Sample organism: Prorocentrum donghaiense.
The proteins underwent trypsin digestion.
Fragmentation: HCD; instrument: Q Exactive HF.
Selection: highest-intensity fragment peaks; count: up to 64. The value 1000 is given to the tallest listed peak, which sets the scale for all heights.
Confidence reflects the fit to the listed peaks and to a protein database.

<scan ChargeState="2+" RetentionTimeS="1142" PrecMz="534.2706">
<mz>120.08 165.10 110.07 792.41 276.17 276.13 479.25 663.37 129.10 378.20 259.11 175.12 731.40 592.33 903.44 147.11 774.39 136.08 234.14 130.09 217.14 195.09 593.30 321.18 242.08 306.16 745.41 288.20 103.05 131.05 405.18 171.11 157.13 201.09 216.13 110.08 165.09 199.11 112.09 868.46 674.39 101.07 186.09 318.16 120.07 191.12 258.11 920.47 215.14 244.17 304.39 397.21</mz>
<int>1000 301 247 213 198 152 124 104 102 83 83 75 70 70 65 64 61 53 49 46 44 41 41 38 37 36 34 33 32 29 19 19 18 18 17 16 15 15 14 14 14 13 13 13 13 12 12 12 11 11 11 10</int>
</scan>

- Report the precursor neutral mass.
  1066.527 Da = 2 × (m/z − 1.00728).

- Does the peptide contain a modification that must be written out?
  Nope.

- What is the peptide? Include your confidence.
  1) FQEALTGSSK, 0.99

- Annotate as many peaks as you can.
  {"imm. Q": 101.07, "imm. F": 120.08, "y1-H2O": 129.10, "y1-NH3": 130.09, "y1": 147.11, "internal-EA": 201.09, "internal-LT": 215.14, "y2-H2O": 216.13, "y2": 234.14, "internal-QE": 258.11, "b2-NH3": 259.11, "b2": 276.13, "y3": 321.18, "y4": 378.20, "b3": 405.18, "y5": 479.25, "y6": 592.33, "y7": 663.37, "y8-H2O": 774.39, "y8": 792.41, "y9-NH3": 903.44, "y9": 920.47}

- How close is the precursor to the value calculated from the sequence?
  With a calculated m/z of 534.2720, the error comes to -2.7 ppm.